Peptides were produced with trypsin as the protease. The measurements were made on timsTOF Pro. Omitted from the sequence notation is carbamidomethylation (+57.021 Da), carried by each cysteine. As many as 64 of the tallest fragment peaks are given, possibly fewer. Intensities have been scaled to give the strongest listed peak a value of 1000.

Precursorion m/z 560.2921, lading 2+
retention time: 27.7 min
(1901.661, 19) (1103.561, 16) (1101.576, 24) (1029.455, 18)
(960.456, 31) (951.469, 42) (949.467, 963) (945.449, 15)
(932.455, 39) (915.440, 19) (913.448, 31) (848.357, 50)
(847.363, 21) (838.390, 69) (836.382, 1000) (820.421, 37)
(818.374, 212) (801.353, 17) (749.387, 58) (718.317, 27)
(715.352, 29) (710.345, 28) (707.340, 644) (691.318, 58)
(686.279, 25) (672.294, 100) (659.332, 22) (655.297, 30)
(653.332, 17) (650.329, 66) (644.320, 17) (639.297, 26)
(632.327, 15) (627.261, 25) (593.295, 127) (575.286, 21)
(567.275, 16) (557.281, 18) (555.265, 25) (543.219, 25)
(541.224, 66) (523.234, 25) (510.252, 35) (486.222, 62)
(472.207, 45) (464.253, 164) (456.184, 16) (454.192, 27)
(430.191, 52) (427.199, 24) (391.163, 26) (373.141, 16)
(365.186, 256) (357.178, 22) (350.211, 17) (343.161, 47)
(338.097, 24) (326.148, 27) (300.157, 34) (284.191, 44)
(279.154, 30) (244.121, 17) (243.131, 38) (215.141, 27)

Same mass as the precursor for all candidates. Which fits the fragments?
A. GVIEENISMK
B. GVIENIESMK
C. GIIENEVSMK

It's C: GIIENEVSMK.

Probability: 0.99
Annotation: y3+ +SMK = 365.186, y4+ +V = 464.253, y5+ +E = 593.295, y6+ +N = 707.340, y7+ +E = 836.382, y8+ +I = 949.467, y5-H2O+ = 575.286, y7-H2O+ = 818.374, b5-NH3+ = 510.252, b6-NH3+ = 639.297, int(NEV) = 343.161, int(IEN) = 357.178, int(NEVS) = 430.191, int(ENEV) = 472.207, int(IENE) = 486.222